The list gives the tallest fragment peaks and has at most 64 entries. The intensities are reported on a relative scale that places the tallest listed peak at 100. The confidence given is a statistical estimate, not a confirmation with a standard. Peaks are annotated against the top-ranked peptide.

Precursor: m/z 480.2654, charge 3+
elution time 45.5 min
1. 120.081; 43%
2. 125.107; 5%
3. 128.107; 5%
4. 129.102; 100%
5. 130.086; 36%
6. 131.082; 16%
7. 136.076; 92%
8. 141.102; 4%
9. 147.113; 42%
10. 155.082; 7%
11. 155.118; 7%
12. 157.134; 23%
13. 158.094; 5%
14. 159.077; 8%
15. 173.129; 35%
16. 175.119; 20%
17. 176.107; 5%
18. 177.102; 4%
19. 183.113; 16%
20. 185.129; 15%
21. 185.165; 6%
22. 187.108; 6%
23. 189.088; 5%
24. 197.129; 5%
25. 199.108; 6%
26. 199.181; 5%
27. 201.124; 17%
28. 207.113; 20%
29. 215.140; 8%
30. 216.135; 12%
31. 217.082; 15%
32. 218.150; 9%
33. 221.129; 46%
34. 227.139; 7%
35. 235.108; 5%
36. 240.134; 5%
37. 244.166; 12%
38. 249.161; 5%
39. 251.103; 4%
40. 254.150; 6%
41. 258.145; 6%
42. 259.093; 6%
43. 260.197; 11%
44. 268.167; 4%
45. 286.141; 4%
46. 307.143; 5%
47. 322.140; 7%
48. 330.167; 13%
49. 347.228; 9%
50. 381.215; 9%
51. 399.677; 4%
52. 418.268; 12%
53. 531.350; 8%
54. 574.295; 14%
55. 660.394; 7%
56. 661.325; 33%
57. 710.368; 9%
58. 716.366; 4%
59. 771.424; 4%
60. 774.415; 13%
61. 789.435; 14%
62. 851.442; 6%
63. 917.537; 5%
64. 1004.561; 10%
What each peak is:
  147.113 y1 +K
  260.197 y2 +L
  347.228 y3 +S
  418.268 y4 +A
  531.350 y5 +I
  660.394 y6 +E
  789.435 y7 +E
  917.537 y8 +K
  1004.561 y9 +S
  201.124 b2 +LS
  129.102 y1-H2O
  130.086 y1-NH3
  771.424 y7-H2O
  183.113 b2-H2O
  254.150 b3-H2O
  173.129 a2
  244.166 a3
  322.140 internal SAY
  136.076 immonium Y
Top hit: LSAYSKEEIASLK
Assignment confidence: 99%
Not ruled out: n/a
Modified residues: none
Formula: C64H107N15O22
Intensity explained: 49%
Bond coverage: 10 of 12
Protein match: Glutamyl-tRNA(Gln) amidotransferase subunit A (gatA, Q73Q68)
Protein positions: 254-266
Precursor neutral mass: 1437.774 Da
Residues the ladder does not order: L1-S2, A3-Y4

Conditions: The sample derives from Treponema denticola ATCC 35405. Sample details: strain: ATCC 35405. Cleaved with trypsin. Spectra were recorded on Q Exactive using HCD fragmentation.